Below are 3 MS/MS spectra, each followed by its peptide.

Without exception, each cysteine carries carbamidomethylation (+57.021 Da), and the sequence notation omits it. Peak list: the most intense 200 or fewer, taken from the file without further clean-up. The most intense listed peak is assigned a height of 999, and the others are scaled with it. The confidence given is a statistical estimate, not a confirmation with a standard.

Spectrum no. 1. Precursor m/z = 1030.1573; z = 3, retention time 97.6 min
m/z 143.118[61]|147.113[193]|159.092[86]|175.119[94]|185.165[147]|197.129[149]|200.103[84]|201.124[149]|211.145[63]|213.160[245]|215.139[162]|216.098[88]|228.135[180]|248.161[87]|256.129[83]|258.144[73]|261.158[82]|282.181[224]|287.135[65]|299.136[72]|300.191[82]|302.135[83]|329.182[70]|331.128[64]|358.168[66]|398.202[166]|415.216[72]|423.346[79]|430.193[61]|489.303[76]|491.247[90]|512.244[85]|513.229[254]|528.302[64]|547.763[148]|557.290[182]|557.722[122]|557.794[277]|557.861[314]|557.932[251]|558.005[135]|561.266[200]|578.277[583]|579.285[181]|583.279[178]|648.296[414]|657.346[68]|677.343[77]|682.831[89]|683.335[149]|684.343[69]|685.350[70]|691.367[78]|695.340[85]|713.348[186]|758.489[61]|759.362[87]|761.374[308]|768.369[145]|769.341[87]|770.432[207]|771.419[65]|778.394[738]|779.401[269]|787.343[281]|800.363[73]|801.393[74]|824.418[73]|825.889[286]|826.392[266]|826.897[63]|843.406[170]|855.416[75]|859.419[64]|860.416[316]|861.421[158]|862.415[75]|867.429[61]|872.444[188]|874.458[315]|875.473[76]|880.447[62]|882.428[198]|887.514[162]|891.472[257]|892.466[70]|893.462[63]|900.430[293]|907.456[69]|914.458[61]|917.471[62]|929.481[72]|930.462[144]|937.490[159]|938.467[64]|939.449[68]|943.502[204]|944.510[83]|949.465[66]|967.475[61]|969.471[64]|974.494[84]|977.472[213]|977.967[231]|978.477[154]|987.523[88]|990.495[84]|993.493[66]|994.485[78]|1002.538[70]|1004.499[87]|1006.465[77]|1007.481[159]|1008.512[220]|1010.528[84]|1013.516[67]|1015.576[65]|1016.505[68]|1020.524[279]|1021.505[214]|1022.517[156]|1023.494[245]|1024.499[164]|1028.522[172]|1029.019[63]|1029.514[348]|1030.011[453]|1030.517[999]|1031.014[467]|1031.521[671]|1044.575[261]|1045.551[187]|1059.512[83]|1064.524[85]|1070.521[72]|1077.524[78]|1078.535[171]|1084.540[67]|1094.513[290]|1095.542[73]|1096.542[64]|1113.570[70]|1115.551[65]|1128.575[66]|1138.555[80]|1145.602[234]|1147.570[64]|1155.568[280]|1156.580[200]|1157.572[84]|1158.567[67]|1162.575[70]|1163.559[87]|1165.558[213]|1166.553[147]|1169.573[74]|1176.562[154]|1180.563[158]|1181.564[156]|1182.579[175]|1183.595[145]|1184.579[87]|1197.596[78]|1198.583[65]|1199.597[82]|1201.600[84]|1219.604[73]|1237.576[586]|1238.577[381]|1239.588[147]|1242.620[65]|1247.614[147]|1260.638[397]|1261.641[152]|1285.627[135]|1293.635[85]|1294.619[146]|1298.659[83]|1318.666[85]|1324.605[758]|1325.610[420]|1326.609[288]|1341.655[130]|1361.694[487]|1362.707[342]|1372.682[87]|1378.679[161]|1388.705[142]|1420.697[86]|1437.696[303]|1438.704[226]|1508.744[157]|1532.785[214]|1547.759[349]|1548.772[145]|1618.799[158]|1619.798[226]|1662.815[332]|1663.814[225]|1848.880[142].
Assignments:
y1 +K	147.113
y2 +T	248.161
y4 +NE	491.247
y5 +S	578.277
y6 +I	691.367
y7 +S	778.394
y8 +I	891.472
y9 +E	1020.524
y10 +C	1180.563
y11 +G	1237.576
y12 +S	1324.605
y13 +L	1437.696
y14 +A	1508.744
b3 +PSN	299.136
b4 +V	398.202
b5 +D	513.229
b7 +SL	713.348
b8 +F	860.416
b9 +Y	1023.494
b10 +A	1094.513
b11 +A	1165.558
b12 +Q	1293.635
y7-NH3	761.374
y8-NH3	874.458
y15-H2O	1618.799
b7-H2O	695.340
b9-NH3	1006.465
a7	685.350
internal LSG	258.144
internal QAS	287.135
internal VDS	302.135
internal ALSG	329.182
internal SNE	331.128
internal VDSL	415.216
y5 M+1	579.285
y7 M+1	779.401
b8 M+1	861.421
b9 M+1	1024.499
b11 M+1	1166.553
y10 M+1	1181.564
y11 M+1	1238.577
y11 M+2	1239.588
y12 M+1	1325.610
y12 M+2	1326.609
y13 M+1	1438.704
y15-H2O M+1	1619.798
Top candidate: PSNVDSLFYAAQASQALSGCEISISNETK selected as M+1, probability 90%
Calculated monoisotopic mass: 3086.4503 Da
Share of listed intensity explained: 31%
Protein's organism: Homo sapiens
Neutral mass: 3087.450 Da (M+1 peak)
Order not shown by the fragments: P1-N3, S6-L7, A13-Q15, N26-E27

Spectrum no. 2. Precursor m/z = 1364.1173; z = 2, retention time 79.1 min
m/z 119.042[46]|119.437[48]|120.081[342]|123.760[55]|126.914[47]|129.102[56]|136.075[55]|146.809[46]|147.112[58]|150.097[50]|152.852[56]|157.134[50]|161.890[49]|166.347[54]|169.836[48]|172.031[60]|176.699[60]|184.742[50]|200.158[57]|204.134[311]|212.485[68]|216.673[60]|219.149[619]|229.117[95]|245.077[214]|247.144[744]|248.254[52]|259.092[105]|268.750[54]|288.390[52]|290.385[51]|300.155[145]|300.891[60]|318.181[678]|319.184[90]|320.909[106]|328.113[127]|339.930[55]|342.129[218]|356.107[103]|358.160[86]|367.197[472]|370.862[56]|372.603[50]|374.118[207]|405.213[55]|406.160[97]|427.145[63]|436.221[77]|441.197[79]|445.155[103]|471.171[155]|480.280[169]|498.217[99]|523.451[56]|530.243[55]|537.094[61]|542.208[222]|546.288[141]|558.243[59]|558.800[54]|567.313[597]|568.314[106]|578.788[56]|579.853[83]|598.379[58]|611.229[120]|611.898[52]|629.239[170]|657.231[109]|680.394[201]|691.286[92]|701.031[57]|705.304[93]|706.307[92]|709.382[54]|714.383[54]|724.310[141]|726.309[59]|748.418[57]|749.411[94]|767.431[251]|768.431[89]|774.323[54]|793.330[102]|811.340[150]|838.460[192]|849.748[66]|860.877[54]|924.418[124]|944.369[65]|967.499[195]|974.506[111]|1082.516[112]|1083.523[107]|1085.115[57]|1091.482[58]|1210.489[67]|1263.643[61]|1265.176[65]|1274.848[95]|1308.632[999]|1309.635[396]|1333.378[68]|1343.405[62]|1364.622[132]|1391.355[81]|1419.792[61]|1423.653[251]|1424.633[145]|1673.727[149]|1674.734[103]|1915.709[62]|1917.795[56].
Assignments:
y1 +K	147.112
y2 +G	204.134
y3 +Y	367.197
y4 +L	480.280
y5 +S	567.313
y6 +L	680.394
y7 +S	767.431
y8 +A	838.460
y9 +E	967.499
y10 +D	1082.516
y12 +PE	1308.632
y13 +D	1423.653
y15 +SY	1673.727
y19^2+	1091.482
b2 +FV	247.144
b3 +A	318.181
b5 +LD	546.288
y1-H2O	129.102
y7-H2O	749.411
a2	219.149
internal LD	229.117
internal DE	245.077
internal EE	259.092
internal ALD	300.155
internal DPE	342.129
internal DEE-H2O	356.107
internal LDE	358.160
internal DEE	374.118
internal EDEA	445.155
internal PEDE	471.171
internal PEDEA	542.208
internal PEDEAS	629.239
imm(F)	120.081
imm(Y)	136.075
b3 M+1	319.184
y5 M+1	568.314
y7 M+1	768.431
y10 M+1	1083.523
y12 M+1	1309.635
y15 M+1	1674.734
Top candidate: FVALDEESYSYDPEDEASLSLYGK, probability 99%
Calculated monoisotopic mass: 2726.2123 Da
Share of listed intensity explained: 64%
Protein's organism: Homo sapiens
Neutral mass: 2726.220 Da
Order not shown by the fragments: F1-V2, L4-D5, E6-Y9, S10-Y11, P13-E14

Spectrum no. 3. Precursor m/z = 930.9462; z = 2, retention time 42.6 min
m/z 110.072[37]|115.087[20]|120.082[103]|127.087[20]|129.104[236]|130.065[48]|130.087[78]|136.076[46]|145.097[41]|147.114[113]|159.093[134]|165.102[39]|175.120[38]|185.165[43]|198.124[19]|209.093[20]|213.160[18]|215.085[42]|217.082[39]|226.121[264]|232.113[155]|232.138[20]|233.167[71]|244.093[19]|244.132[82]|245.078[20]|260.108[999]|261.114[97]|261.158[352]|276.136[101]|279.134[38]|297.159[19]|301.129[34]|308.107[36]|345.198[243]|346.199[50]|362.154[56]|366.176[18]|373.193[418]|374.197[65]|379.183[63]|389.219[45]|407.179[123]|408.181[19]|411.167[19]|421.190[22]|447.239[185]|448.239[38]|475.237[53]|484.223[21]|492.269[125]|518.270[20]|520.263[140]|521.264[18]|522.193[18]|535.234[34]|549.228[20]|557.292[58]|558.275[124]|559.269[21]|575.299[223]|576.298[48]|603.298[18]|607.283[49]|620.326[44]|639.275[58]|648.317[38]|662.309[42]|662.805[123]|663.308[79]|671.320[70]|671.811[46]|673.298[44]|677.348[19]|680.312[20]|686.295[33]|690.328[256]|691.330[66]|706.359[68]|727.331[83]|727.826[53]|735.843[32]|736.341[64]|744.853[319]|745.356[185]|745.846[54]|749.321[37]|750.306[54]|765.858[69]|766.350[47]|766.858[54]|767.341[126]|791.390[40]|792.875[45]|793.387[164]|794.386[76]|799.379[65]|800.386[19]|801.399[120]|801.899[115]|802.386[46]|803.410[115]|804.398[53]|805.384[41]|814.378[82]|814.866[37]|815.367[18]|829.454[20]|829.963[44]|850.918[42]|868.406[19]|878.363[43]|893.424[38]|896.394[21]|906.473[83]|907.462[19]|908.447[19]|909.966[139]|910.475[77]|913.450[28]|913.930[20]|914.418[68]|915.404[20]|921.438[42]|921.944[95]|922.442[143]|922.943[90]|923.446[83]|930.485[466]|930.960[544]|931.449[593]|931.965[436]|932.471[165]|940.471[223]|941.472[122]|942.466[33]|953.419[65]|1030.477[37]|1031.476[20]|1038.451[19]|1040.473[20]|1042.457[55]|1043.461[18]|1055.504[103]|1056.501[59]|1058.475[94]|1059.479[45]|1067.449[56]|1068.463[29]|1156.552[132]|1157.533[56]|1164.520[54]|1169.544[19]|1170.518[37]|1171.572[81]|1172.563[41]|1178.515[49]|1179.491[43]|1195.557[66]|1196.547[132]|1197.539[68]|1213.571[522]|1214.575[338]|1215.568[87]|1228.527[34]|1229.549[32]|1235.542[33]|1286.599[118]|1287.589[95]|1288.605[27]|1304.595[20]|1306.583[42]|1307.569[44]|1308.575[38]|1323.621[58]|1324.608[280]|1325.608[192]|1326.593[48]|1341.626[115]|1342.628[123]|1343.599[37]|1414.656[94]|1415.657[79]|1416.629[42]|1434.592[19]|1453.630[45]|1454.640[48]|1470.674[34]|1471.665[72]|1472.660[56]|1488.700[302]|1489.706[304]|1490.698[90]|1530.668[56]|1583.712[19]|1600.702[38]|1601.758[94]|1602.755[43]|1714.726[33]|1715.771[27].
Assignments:
y1 +K	147.114
y2 +N	261.158
y3 +W	447.239
y4 +Q	575.299
y5 +D	690.328
y6 +I	803.410
y7 +H	940.471
y8 +D	1055.504
y9 +T	1156.552
y10 +G	1213.571
y10^2+	607.283
y11 +Q	1341.626
y11^2+	671.320
y12 +F	1488.700
y12^2+	744.853
y13^2+ +I	801.399
b2 +CV	260.108
b3 +I	373.193
b4 +F	520.263
b5 +Q	648.317
b9	1058.475
b10 +I	1171.572
b11 +D	1286.599
b12 +Q	1414.656
y1-H2O	129.104
y1-NH3	130.087
y2-NH3	244.132
y4-H2O	557.292
y4-NH3	558.275
y5-NH3	673.298
y10-H2O	1195.557
y10-NH3	1196.547
y11-H2O	1323.621
y11-NH3	1324.608
y11-H2O^2+	662.309
y11-NH3^2+	662.805
y12-H2O	1470.674
y12-NH3	1471.665
y12-H2O^2+	735.843
y12-NH3^2+	736.341
y13-NH3^2+	792.875
b9-H2O	1040.473
b13-NH3	1583.712
a2	232.113
a3	345.198
a4	492.269
a5	620.326
p-H2O^2+	921.944
p-NH3^2+	922.442
internal VI-CO	185.165
internal VI	213.160
internal TD	217.082
internal DQ	244.093
internal FQ	276.136
internal IFQ	389.219
internal GTDH	411.167
imm(H)	110.072
imm(F)	120.082
imm(W)	159.093
b2 M+1	261.114
a3 M+1	346.199
b3 M+1	374.197
y3 M+1	448.239
b4 M+1	521.264
y4 M+1	576.298
y11-NH3^2+ M+1	663.308
y5 M+1	691.330
y12^2+ M+1	745.356
y13^2+ M+1	801.899
p-NH3^2+ M+1	922.943
p-NH3^2+ M+2	923.446
y7 M+1	941.472
y8 M+1	1056.501
b9 M+1	1059.479
y10 M+1	1214.575
y10 M+2	1215.568
y11-NH3 M+1	1325.608
y11 M+1	1342.628
b12 M+1	1415.657
y12-NH3 M+1	1472.660
y12 M+1	1489.706
y12 M+2	1490.698
Top candidate: CVIFQGTDHIDQWNK, probability 99%
Calculated monoisotopic mass: 1859.8625 Da
Share of listed intensity explained: 59%
Protein's organism: Homo sapiens
Neutral mass: 1859.878 Da
Order not shown by the fragments: C1-V2

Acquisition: Organism: Homo sapiens. Frag. method: HCD.